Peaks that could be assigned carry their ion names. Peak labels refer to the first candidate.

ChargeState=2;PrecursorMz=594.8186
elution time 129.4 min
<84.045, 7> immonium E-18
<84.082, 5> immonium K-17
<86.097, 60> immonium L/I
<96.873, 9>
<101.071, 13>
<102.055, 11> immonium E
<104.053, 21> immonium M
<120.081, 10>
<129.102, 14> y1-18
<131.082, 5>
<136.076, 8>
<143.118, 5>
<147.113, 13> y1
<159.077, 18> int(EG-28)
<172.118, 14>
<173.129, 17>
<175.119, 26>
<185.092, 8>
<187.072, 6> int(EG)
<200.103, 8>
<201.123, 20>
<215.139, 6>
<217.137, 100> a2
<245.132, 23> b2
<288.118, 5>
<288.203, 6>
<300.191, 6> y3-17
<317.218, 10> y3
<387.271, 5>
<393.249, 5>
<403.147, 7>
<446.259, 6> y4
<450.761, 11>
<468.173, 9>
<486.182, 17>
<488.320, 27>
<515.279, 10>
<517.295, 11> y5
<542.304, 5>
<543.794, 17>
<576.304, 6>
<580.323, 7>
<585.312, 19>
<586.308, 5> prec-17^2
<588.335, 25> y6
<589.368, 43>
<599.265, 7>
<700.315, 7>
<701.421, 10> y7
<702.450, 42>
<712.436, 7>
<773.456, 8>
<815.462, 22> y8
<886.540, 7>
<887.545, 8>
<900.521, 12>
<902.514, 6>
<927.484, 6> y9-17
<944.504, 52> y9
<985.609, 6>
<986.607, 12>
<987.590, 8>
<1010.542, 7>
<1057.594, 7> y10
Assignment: MIENLAAEGLK
Probability correct: 99%
Modified residues: none | Precursor error: +0.5 ppm | Bond coverage: 9 of 10 | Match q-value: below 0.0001 | Order taken from the database: G9-L10

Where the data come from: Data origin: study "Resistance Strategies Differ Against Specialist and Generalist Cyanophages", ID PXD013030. Conditions of this sample: organism: Synechococcus; treatment: cyanophage infection. The protease used was trypsin. MS instrument: Q Exactive | fragmentation: HCD.